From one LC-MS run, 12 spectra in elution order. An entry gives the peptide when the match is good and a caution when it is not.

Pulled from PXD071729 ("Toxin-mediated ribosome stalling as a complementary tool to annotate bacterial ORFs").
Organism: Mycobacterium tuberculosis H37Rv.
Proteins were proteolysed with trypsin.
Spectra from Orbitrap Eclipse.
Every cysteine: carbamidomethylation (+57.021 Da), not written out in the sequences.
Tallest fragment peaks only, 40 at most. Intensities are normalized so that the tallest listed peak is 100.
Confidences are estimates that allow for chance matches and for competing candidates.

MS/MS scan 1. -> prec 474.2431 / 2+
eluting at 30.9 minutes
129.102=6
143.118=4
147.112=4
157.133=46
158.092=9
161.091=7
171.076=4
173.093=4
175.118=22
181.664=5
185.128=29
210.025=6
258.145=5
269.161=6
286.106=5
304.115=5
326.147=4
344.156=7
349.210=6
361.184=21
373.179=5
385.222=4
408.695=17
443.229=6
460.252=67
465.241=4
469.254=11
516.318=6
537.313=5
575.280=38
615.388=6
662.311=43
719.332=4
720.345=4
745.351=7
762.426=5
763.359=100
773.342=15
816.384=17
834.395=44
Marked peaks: 175.118 -> y1 +R | 361.184 -> y3 +GE | 460.252 -> y4 +V | 575.280 -> y5 +D | 662.311 -> y6 +S | 763.359 -> y7 +T | 834.395 -> y8 +A | 185.128 -> b2 +LA | 158.092 -> y1-NH3 | 344.156 -> y3-NH3 | 443.229 -> y4-NH3 | 745.351 -> y7-H2O | 373.179 -> y7-H2O^2 | 816.384 -> y8-H2O | 408.695 -> y8-H2O^2 | 157.133 -> a2 | 465.241 -> prec-H2O^2 | 173.093 -> int(AT) | 286.106 -> int(TSD-H2O) | 304.115 -> int(TSD)
Call: LATSDVGER
Confidence in the match: 99%
Observed mass: 946.472 Da

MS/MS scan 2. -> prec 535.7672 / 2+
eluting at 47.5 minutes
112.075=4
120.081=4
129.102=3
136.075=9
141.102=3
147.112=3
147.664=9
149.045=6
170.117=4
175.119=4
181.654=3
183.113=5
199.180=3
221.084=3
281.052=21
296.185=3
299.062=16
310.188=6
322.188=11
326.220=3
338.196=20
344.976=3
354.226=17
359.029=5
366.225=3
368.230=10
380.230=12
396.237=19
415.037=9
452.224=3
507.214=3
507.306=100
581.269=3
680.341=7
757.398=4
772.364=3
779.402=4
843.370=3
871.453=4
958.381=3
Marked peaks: 175.119 -> y1 +R | 452.224 -> y3 +YN | 581.269 -> y4 +E | 680.341 -> y5 +V | 779.402 -> y6 +V | 136.075 -> Imm-Y
Call: AGYVVEYNR
Confidence in the match: 90%
Observed mass: 1069.520 Da

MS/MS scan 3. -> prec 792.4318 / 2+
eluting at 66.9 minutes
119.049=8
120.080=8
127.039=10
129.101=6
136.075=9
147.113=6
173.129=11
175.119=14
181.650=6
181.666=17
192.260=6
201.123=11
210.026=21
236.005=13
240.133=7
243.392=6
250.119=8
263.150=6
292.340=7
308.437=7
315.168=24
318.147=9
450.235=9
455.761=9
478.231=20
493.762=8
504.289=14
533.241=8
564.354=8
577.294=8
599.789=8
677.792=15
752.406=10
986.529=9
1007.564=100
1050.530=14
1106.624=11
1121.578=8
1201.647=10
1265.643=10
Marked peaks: 175.119 -> y1 +R | 455.761 -> y8^2 | 1007.564 -> y9 +P | 504.289 -> y9^2 | 1106.624 -> y10 +V | 201.123 -> b2 +TV | 315.168 -> b3 +N | 478.231 -> b4 +Y | 577.294 -> b5 +V | 173.129 -> a2 | 450.235 -> a4 | 136.075 -> Imm-Y
Call: TVNYVPHESVVLAR
Confidence in the match: 90%
Observed mass: 1582.849 Da

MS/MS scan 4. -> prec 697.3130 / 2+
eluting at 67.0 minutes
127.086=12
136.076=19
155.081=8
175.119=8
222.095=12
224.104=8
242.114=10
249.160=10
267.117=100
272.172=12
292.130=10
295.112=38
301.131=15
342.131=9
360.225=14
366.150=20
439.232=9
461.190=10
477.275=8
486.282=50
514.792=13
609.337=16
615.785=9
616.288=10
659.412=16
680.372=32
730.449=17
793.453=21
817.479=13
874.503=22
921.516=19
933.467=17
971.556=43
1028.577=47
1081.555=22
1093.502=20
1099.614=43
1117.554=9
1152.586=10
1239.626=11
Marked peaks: 175.119 -> y1 +R | 272.172 -> y2 +P | 1093.502 -> y9 | 615.785 -> y10^2 +H | 301.131 -> b2 +YH | 136.076 -> Imm-Y | 616.288 -> y10^2+i
Call: YHDDAIMFEPR
Confidence in the match: 90%
Observed mass: 1392.611 Da
Apparently also in the isolation window: MYAGPGSASLVAAAK (2+), giving 295.112 -> b2 | 360.225 -> y4 | 366.150 -> b3 | 659.412 -> y7 | 730.449 -> y8 | 817.479 -> y9 | 874.503 -> y10 | 971.556 -> y11 | 1028.577 -> y12 | 1099.614 -> y13

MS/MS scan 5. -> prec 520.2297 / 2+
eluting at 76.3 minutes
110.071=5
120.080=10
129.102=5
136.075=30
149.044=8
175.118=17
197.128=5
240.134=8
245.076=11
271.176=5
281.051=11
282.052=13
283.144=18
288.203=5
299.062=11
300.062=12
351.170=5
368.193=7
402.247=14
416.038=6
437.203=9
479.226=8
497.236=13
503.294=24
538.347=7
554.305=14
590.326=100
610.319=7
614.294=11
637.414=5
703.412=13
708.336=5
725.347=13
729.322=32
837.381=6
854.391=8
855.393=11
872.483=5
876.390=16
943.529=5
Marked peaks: 175.118 -> y1 +R | 614.294 -> y4 +EYF | 729.322 -> y5 +D | 876.390 -> y6 +F | 283.144 -> a2 | 120.080 -> Imm-F | 136.075 -> Imm-Y
Call: YFDEYFR
Confidence in the match: 99%
Observed mass: 1038.445 Da

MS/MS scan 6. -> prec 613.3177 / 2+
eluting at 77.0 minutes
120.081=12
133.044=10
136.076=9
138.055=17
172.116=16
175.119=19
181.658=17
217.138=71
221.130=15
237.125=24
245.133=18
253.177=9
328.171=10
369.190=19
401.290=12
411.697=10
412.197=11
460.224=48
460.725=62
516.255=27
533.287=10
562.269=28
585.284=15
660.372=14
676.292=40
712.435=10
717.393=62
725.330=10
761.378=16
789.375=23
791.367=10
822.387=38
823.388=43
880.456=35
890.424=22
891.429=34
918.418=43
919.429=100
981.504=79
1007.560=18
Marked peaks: 175.119 -> y1 +R | 401.290 -> y3 +LL | 660.372 -> y6 +SGD | 717.393 -> y7 +G | 880.456 -> y8 +Y | 981.504 -> y9 +T | 245.133 -> b2 +MI | 328.171 -> b3-H2O | 217.138 -> a2 | 136.076 -> Imm-Y
Call: MITYGSGDLLR
Confidence in the match: 99%
Observed mass: 1224.621 Da

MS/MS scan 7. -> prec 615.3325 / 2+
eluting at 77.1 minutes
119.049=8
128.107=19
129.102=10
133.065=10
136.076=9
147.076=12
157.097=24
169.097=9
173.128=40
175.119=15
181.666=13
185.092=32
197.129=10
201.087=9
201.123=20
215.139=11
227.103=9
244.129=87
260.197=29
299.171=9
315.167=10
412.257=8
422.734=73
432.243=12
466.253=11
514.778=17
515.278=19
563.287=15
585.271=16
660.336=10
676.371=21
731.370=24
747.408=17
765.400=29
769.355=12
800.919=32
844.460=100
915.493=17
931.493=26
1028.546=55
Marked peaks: 260.197 -> y2 +LK | 432.243 -> y4 +GD | 563.287 -> y5 +M | 676.371 -> y6 +L | 747.408 -> y7 +A | 844.460 -> y8 +P | 422.734 -> y8^2 | 931.493 -> y9 +S | 466.253 -> y9^2 | 1028.546 -> y10 +P | 514.778 -> y10^2 | 201.123 -> b2 +VT | 129.102 -> y1-H2O | 173.128 -> a2 | 157.097 -> int(PS-CO) | 169.097 -> int(PA) | 185.092 -> int(PS) | 585.271 -> int(PALMGD) | 515.278 -> y10^2+i
Call: VTPSPALMGDLK isolated at M+1
Confidence in the match: 90%
Observed mass: 1228.650 Da (M+1 peak)

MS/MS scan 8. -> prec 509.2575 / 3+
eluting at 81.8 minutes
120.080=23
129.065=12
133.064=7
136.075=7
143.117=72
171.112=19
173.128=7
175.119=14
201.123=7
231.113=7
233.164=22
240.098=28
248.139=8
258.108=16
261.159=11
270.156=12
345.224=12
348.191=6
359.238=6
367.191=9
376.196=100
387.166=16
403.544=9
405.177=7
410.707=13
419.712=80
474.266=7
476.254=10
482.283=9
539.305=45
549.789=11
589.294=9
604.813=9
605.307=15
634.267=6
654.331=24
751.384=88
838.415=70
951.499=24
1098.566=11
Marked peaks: 175.119 -> y1 +R | 589.294 -> y10-NH3^2 | 136.075 -> Imm-Y
Call: LM[+15.9949]ALVEYSADEIR
Confidence in the match: 55%
Close rivals: SQLHDTDALADALR, 5%
Another sequence also explains some of the peaks.
Observed mass: 1524.751 Da
Apparently also in the isolation window: GLEQFLSPDGHAVR (3+), giving 171.112 -> b2 | 345.224 -> y3 | 482.283 -> y4 | 539.305 -> y5 | 654.331 -> y6 | 751.384 -> y7 | 838.415 -> y8 | 951.499 -> y9 | 1098.566 -> y10

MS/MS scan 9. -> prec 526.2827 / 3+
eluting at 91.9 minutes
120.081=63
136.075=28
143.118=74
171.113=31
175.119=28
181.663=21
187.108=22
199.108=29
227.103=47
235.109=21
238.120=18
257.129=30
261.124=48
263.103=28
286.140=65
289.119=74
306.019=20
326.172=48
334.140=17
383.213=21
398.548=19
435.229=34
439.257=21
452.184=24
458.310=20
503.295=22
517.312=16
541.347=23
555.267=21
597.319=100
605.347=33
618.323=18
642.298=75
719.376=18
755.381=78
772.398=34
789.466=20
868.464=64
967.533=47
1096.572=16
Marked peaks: 175.119 -> y1 +R | 503.295 -> y5 | 618.323 -> y6 +D | 719.376 -> y7 +T | 120.081 -> Imm-F
Call: FVALGDAALTDGALSR
Confidence in the match: 90%
Observed mass: 1575.826 Da
Apparently also in the isolation window: GLDVPEVLLSGDHAR (3+), giving 171.113 -> b2 | 286.140 -> b3 | 383.213 -> y3 | 555.267 -> y5 | 642.298 -> y6 | 755.381 -> y7 | 868.464 -> y8 | 967.533 -> y9 | 1096.572 -> y10

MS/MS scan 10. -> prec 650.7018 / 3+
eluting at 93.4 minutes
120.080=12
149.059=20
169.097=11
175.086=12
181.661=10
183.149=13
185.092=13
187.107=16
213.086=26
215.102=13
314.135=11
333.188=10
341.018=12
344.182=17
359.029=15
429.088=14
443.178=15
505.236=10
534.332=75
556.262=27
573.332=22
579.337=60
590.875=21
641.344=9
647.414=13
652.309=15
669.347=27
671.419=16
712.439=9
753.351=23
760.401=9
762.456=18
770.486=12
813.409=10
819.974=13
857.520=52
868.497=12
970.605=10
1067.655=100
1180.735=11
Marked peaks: 671.419 -> y6 | 770.486 -> y7 +V | 857.520 -> y8 +S | 970.605 -> y9 +I | 1067.655 -> y10 +P | 534.332 -> y10^2 | 1180.735 -> y11 +L | 590.875 -> y11^2 | 647.414 -> y12^2 +L | 762.456 -> y14^2 +TE | 819.974 -> y15^2 +D | 868.497 -> y16^2 +P | 579.337 -> y16^3 | 215.102 -> b2 +VD | 187.107 -> a2 | 169.097 -> int(PA) | 185.092 -> int(DP-CO) | 213.086 -> int(DP) | 314.135 -> int(PDT) | 344.182 -> int(TEL) | 443.178 -> int(PDTE) | 556.262 -> int(PDTEL) | 669.347 -> int(PDTELL)
Call: VDPDTELLPISVVRPATK
Confidence in the match: 99%
Observed mass: 1949.084 Da

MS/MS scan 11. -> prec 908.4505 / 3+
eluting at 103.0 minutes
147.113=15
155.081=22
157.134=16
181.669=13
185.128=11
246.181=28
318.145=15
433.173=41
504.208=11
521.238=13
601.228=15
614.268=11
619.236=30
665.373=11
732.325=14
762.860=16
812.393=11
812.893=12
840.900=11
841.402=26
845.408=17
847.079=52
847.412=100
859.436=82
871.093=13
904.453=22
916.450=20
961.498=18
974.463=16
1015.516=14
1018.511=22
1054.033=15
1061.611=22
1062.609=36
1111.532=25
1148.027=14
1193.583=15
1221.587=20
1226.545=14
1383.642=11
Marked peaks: 147.113 -> y1 +K | 246.181 -> y2 +V | 521.238 -> y4 +CD | 859.436 -> y8 | 974.463 -> y9 +D | 1111.532 -> y10 +H | 1226.545 -> y11 +D | 762.860 -> y15^2 | 812.393 -> y16^2 +V | 904.453 -> y18^2 +LA | 1018.511 -> y20^2 +DL | 1054.033 -> y21^2 +A | 1221.587 -> y24^2 +GYD | 847.079 -> y25^3 +P | 185.128 -> b2 +IA | 916.450 -> b9 | 504.208 -> y4-NH3 | 157.134 -> a2 | 155.081 -> int(PG) | 318.145 -> int(PGY) | 433.173 -> int(PGYD) | 619.236 -> int(PGYDAD) | 812.893 -> y16^2+i | 847.412 -> y25^3+i
Call: IAPGYDADLLAVAAGVDHDPAGLCDVK
Confidence in the match: 99%
Observed mass: 2722.330 Da

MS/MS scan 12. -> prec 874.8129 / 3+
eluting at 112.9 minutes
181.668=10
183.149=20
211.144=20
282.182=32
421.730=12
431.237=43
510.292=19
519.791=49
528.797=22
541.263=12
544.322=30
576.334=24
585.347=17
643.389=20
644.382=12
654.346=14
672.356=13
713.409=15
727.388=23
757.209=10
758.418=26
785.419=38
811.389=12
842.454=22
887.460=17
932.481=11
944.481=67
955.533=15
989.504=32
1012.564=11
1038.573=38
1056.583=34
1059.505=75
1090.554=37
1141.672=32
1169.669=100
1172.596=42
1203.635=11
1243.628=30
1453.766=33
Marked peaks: 431.237 -> y4 | 544.322 -> y5 +I | 643.389 -> y6 +V | 758.418 -> y7 +D | 887.460 -> y8 +E | 944.481 -> y9 +G | 1059.505 -> y10 +D | 1172.596 -> y11 +L | 1243.628 -> y12 +A | 1453.766 -> y14 +PL | 727.388 -> y14^2 | 585.347 -> b5 | 713.409 -> b6 +Q | 842.454 -> b7 +E | 421.730 -> b7^2 | 955.533 -> b8 +L | 1056.583 -> b9 +T | 528.797 -> b9^2 | 1169.669 -> b10 +L | 1038.573 -> b9-H2O | 519.791 -> b9-H2O^2 | 576.334 -> b10-H2O^2 | 1141.672 -> a10 | 183.149 -> int(LP-CO) | 211.144 -> int(LP) | 282.182 -> int(PLA) | 510.292 -> int(PLALD)
Call: RPFAIQELTLPLALDGEDVIGQAR
Confidence in the match: 99%
Observed mass: 2621.417 Da
Apparently also in the isolation window: TIADTGIPVTPVEQLTGFPEVLDGR (3+), giving 672.356 -> b7 | 785.419 -> y7 | 932.481 -> y8 | 989.504 -> y9 | 1090.554 -> y10 | 1203.635 -> y11